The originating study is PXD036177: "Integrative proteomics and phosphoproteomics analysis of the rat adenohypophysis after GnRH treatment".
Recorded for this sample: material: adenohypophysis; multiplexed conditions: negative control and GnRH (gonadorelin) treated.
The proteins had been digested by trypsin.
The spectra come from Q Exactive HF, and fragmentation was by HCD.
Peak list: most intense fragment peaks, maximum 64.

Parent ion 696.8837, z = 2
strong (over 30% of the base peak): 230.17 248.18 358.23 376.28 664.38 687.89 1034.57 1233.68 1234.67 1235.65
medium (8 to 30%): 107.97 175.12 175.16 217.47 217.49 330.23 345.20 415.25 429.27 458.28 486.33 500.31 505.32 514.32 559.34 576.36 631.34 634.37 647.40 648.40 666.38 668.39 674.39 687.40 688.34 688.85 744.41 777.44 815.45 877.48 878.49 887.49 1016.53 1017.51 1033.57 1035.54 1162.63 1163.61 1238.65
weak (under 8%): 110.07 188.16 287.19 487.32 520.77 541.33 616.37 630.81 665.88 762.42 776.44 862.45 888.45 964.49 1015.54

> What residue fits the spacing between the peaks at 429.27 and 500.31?
A residue mass of 71.04, that of alanine (A), matches the observed gap of 71.04.

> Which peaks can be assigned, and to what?
230.17	whole tag
287.19	b1
330.23	a2
358.23	b2
376.28	y1
429.27	b3
500.31	b4
505.32	y2
631.34	b5
634.37	y3
744.41	y4-H2O
762.42	y4
888.45	b7
964.49	y6
1017.51	y7-H2O
1035.54	y7

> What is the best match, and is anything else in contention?
(+229.16)-GAAAMQEEK(+229.16)
Conf.: 99%
Likely interfering peptide: (+229.16)-QGVTEAAEK(+229.16), 2+, precursor 695.90. Ions: b2 415.25, b3 514.32, y3 576.36, y4 647.40, y5 776.44, b6 815.45, y8 1033.57